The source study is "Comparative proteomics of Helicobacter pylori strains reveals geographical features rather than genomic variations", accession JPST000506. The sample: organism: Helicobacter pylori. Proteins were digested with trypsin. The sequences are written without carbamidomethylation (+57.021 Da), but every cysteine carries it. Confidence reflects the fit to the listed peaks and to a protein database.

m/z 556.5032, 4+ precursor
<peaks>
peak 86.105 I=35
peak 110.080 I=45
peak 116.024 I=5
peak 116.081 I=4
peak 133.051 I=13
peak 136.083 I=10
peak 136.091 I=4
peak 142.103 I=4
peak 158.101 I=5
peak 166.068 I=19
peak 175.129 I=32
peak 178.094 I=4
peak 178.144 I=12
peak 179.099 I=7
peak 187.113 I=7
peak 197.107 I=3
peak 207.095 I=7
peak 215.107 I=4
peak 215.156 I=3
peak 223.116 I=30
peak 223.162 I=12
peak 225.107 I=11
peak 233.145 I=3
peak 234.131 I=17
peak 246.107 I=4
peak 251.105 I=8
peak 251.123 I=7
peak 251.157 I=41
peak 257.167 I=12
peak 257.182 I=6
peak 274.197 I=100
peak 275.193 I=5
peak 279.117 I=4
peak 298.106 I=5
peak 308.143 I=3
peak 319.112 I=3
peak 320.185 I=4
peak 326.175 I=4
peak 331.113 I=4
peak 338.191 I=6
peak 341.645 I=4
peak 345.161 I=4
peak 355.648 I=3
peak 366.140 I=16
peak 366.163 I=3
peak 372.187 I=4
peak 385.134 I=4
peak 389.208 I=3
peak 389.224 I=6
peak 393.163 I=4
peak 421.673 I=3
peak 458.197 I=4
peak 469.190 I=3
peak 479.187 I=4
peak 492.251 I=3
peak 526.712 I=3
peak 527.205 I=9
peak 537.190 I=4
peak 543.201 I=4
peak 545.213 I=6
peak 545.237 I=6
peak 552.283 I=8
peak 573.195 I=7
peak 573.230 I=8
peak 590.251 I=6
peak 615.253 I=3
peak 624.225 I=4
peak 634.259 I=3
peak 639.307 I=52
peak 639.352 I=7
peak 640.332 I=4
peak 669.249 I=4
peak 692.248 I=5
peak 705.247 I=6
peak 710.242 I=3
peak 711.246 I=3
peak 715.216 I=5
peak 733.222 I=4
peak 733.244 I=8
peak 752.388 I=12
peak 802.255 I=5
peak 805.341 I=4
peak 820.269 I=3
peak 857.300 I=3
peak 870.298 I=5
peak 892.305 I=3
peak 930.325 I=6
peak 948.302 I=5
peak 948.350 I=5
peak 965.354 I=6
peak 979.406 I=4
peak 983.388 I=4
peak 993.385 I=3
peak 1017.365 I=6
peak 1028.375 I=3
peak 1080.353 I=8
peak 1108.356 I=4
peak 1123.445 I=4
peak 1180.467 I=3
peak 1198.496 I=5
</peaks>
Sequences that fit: {"IHSTCSHCSAGCLISYDVR": 0.90}
Modifications: only the fixed ones; Bond coverage: 6 of 18; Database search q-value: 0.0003; Neutral mass: 2221.984 Da; Order taken from the database: I1-C8, S9-G11, C12-L13, D17-R19
Peaks accounted for: y3 (389.21) | y4 (552.28) | y5 (639.31) | y6 (752.39) | b8 (983.39) | b11 (1198.50) | y3-NH3 (372.19) | b7-H2O (805.34) | b8-H2O (965.35) | b9-H2O++ (526.71) | b10-H2O (1123.45) | b11-H2O (1180.47)